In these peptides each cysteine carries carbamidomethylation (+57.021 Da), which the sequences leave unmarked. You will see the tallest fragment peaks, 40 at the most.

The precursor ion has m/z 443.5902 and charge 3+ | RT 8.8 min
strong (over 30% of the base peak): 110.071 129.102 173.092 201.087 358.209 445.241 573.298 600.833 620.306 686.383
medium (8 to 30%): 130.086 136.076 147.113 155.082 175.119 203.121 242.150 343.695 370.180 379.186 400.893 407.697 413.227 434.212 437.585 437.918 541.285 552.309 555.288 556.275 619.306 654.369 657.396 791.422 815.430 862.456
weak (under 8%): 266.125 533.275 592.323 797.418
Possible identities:
#1 KPGLAAHIQTHR: 0.99
Share of listed intensity explained: 31%
Bonds covered: 7 of 11
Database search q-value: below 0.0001
Source protein: Mitogen-activated protein kinase kinase kinase kinase 5 (Map4k5, Q8BPM2)
Protein positions: 590-601
Taxon: Mus musculus
Residues whose order the peaks leave open: G3-A6, T10-H11
Assigned peaks: y1+ at 175.119, y3+ at 413.227, y4+ at 541.285, y5+ at 654.369, y6+ at 791.422, y10++ at 552.309, y11++ at 600.833, y11+++ at 400.893, y11-NH3++ at 592.323, p-H2O+++ at 437.585, p-NH3+++ at 437.918, GLA internal at 242.150, imm. H at 110.071

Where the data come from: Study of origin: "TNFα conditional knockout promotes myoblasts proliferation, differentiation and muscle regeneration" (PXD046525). Taxonomy: Mus musculus. Recorded for this sample: material: primary myoblasts; genotype: floxed control (Tnf flox); time: 2 days differentiation; extract: cytoplasmic protein fraction. Proteins were subjected to digestion with trypsin. Spectra were recorded on Orbitrap Exploris 480 using HCD fragmentation.